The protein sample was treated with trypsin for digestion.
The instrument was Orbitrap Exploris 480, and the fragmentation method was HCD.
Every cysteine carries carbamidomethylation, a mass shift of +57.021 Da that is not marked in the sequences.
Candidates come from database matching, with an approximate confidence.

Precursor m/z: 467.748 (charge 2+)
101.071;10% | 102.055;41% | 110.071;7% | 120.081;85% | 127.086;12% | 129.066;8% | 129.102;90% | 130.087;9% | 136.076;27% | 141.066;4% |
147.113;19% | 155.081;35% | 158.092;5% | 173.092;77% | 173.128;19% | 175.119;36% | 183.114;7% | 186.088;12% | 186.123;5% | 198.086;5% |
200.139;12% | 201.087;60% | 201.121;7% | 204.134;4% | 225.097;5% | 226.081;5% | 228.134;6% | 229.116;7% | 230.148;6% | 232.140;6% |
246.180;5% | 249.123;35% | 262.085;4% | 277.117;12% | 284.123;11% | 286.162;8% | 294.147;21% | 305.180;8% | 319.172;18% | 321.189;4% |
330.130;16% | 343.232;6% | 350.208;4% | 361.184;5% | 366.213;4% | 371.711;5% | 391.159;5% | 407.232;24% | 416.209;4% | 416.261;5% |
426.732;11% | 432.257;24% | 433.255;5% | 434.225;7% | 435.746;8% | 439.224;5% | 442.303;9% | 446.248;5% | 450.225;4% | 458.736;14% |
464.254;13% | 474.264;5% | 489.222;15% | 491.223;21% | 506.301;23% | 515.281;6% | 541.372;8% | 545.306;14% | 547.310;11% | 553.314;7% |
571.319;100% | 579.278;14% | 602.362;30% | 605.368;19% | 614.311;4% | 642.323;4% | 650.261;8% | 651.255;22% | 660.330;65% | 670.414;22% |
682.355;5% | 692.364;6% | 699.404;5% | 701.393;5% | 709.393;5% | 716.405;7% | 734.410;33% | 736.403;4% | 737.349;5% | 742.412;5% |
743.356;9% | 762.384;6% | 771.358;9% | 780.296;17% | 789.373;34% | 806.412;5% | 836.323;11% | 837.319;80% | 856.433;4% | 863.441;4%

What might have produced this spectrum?
AEEVVLM(ox)K (0.99)

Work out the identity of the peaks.
102.055: Imm-E | 129.102: y1-H2O | 130.087: y1-NH3 | 147.113: y1 | 173.092: a2 | 201.087: b2 | 230.148: y2-CH4SO | 294.147: y2 | 330.130: b3 | 343.232: y3-CH4SO | 407.232: y3 | 442.303: y4-CH4SO | 506.301: y4 | 541.372: y5-CH4SO | 605.368: y5 | 670.414: y6-CH4SO | 716.405: y6-H2O | 734.410: y6
Probably co-isolated: AGGM(ox)GLISGR, charge 2, m/z 467.74; its peaks: 129.066: b2 | 175.119: y1 | 186.088: b3 | 232.140: y2 | 319.172: y3 | 432.257: y4 | 602.362: y6 | 863.441: y9